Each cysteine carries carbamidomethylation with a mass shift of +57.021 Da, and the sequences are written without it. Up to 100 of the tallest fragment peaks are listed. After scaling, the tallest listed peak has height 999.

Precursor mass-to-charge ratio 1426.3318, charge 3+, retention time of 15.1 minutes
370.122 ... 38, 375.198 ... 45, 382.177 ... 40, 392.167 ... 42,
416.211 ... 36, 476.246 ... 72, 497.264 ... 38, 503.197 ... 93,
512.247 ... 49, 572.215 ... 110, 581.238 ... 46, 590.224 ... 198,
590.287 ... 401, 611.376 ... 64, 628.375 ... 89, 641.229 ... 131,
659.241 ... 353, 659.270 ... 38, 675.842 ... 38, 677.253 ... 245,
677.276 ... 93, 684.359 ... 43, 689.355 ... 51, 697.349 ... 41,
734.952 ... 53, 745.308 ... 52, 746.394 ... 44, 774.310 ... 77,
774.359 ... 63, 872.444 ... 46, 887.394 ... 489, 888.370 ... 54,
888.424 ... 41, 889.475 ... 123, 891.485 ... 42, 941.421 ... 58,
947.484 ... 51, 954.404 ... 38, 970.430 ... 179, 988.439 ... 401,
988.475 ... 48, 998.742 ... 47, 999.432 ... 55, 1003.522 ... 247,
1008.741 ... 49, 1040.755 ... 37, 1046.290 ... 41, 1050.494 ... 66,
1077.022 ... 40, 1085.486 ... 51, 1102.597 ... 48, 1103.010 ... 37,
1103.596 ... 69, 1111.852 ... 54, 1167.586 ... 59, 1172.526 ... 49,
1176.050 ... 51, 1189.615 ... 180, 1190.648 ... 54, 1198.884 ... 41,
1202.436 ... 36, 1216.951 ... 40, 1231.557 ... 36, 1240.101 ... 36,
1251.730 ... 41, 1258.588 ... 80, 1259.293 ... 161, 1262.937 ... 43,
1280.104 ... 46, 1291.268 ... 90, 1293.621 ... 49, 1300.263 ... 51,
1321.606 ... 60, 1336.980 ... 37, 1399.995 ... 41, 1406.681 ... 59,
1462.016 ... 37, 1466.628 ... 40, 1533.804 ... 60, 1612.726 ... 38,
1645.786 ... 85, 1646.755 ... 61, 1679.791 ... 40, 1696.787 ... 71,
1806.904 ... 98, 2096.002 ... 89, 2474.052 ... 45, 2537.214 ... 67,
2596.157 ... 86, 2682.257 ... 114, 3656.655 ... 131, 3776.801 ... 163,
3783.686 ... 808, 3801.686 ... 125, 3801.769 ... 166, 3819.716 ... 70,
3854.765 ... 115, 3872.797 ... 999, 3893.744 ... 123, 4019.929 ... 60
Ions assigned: y3 at 375.198, y4 at 476.246, y5 at 590.287, y6 at 689.355, y8 at 889.475, y9 at 1003.522, y10 at 1102.597, y11 at 1189.615, y15 at 1533.804, y17 at 1806.904, y18^2+ at 947.484, y22^2+ at 1176.050, y23^2+ at 1240.101, b4 at 503.197, b5 at 590.224, b6 at 677.253, b7 at 774.310, b8 at 887.394, b9 at 988.439, b10 at 1085.486, b11 at 1172.526, b13 at 1466.628, b35 at 3801.686, y8-NH3 at 872.444, b5-H2O at 572.215, b6-H2O at 659.241, b9-H2O at 970.430, b35-H2O at 3783.686
Assignment: NMEQSSPITPSMYQFGQQQSNSICGSTVSVNSLVNTNNK (confidence 0.99)
Mods: only the fixed ones
Calculated mass: 4275.9471 Da
Error: +6.2 ppm
Explained intensity: 47%
Order not fixed by the main ion series: N1-Q4, M12-Y13, Q14-G16, Q18-N21, I23-C24, G25-V28, S32-L33, N37-K39

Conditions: The sample material stems from Saccharomyces cerevisiae. Protein cleavage by trypsin.